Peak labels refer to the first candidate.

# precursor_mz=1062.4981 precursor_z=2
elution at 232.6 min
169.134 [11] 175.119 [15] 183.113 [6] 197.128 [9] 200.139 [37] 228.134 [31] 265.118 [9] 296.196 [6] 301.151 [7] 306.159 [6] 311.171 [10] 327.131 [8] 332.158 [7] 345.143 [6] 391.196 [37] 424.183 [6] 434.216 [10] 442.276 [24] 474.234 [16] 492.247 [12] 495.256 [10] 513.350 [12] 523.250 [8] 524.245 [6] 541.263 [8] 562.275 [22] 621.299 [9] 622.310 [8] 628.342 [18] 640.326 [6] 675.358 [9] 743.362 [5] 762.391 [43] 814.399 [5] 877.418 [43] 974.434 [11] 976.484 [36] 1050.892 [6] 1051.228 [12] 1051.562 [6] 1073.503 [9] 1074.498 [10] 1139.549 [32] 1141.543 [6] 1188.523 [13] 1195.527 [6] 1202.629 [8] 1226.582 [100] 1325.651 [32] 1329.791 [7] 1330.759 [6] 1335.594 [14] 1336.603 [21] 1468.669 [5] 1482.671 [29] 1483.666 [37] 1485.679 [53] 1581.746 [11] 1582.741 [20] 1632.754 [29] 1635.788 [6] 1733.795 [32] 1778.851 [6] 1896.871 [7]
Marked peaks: {"y10": 1226.58, "y12": 1485.68, "y6": 762.39, "y7": 877.42, "b3": 391.20, "a2": 200.14, "y8": 976.48, "y9": 1139.55, "y14": 1733.80, "y11": 1325.65, "b2": 228.13, "y13": 1632.75, "y4": 562.28, "b4-H2O": 474.23, "y1": 175.12, "b4": 492.25, "y3": 434.22, "internal YT": 265.12, "b5-H2O": 621.30, "y5": 675.36, "y15": 1896.87, "y2": 306.16}
Match: NLYTFC[Carbamidomethyl]VSYVDSIQQMR
Conf.: 0.99
Runners-up: none found
Mods: carbamidomethylation on C6
Elemental formula: C93H142N24O29S2
Calculated mass: 2122.9816 Da
Error: +0.0 ppm
Intensity explained: 59%
Source protein: Tyrosine-protein kinase ABL1 (ABL1, P00519)
Residues: 1062-1078
Taxon: Homo sapiens
Measured neutral mass: 2122.982 Da
Stretches of unproven order: N1-L2
Probably mixed in: ETNPVVFFDVC[Carbamidomethyl]ADGEPLGR, charge 2, m/z 1061.50; its peaks: b3 345.14, y4 442.28, b5 541.26, y6 628.34, b6 640.33, y7 743.36, y8 814.40, y9 974.43, y10 1073.50, y11 1188.52, y12 1335.59, y13 1482.67

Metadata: Species: Homo sapiens. Recorded for this sample: strain: LoVo. The peptides come from proteins digested with trypsin. Fragment ions were generated by HCD.